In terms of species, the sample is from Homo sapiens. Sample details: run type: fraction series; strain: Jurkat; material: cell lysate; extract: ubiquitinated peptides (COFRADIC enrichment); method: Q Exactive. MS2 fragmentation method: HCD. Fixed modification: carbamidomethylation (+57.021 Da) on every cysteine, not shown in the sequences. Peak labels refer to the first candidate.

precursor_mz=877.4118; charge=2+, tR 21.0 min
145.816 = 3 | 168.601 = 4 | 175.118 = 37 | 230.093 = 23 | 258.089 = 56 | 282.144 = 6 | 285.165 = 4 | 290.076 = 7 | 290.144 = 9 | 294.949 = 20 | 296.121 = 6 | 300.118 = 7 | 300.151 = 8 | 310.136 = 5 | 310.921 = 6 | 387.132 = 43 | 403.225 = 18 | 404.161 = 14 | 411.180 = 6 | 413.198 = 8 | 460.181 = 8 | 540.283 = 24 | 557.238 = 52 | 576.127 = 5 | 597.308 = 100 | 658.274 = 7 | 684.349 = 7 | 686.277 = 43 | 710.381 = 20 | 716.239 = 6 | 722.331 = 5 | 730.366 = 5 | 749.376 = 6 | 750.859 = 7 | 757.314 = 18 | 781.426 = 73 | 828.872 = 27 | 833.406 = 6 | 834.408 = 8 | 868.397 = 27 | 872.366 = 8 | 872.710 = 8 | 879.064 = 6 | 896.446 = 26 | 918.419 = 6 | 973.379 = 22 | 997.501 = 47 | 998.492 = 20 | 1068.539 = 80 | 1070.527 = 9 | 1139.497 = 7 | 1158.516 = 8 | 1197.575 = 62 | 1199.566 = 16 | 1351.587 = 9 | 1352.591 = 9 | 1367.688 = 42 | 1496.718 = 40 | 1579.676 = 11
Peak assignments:
175.12 → y1
230.09 → a2
258.09 → b2
282.14 → EK(+42.01)-H2O internal
290.08 → CE internal
290.14 → y2
300.15 → EK(+42.01) internal
387.13 → b3
403.23 → y3
460.18 → CEK(+42.01) internal
540.28 → y4
557.24 → b4
597.31 → y5
684.35 → y12++
686.28 → b5
710.38 → y6
757.31 → b6
781.43 → y7
828.87 → y14++
868.40 → prec-H2O++
896.45 → y8
973.38 → b8
997.50 → y9
1068.54 → y10
1139.50 → b10-H2O
1197.58 → y11
1351.59 → b12
1352.59 → b12 isotope
1367.69 → y12
1496.72 → y13
1579.68 → b14
Interpretation: PCEK(+42.01)EATDAIGHLDR, probability 99%
Modified residues: acetylation on K4
Calculated mass: 1752.8101 Da
Error: -0.6 ppm
Share of listed intensity explained: 81%
Bond coverage: 14 of 14
From protein: Interleukin enhancer-binding factor 3 (ILF3, Q12906)
Protein positions: 294-308
Residues whose order the peaks leave open: none